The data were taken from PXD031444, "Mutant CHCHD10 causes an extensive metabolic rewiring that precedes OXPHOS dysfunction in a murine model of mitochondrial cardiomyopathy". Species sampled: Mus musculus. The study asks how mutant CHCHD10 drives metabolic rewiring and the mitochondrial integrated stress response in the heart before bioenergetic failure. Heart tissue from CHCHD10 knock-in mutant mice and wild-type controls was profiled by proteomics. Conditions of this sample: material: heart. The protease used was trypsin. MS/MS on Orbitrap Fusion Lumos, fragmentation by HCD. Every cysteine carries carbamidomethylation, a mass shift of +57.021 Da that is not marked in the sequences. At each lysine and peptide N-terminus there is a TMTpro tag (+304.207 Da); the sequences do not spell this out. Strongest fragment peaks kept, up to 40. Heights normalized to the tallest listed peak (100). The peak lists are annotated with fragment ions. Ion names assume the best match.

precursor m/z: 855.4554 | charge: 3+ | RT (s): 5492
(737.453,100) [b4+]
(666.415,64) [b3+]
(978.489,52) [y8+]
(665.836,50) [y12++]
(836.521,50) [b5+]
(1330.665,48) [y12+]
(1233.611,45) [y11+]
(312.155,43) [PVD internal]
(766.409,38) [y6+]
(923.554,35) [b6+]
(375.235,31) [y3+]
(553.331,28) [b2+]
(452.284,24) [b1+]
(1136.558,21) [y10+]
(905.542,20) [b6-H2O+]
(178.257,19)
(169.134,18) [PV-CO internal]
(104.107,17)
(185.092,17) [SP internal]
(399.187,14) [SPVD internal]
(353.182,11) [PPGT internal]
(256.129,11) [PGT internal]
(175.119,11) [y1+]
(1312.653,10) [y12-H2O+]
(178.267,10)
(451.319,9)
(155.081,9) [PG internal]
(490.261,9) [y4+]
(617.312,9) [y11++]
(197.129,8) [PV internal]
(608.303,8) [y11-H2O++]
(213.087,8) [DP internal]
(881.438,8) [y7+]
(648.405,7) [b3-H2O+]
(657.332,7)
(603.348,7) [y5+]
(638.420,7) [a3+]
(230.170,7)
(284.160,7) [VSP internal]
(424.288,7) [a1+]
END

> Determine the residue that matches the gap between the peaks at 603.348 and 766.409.
Between the peaks lies a gap of 163.061, matching tyrosine (Y), for which the residue mass is 163.063.

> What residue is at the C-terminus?
Arginine, symbol R.

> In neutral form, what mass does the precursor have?
2563.344 Da, where the mass equals 3 times (m/z − 1.00728).

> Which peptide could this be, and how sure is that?
FTLAVSPVDPPGTPDYIDVTR 99%

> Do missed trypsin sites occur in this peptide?
None were missed.

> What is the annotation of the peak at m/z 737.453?
At m/z 737.453 the ion is b4+, which denotes the first 4 residues (FTLA), charge 1+.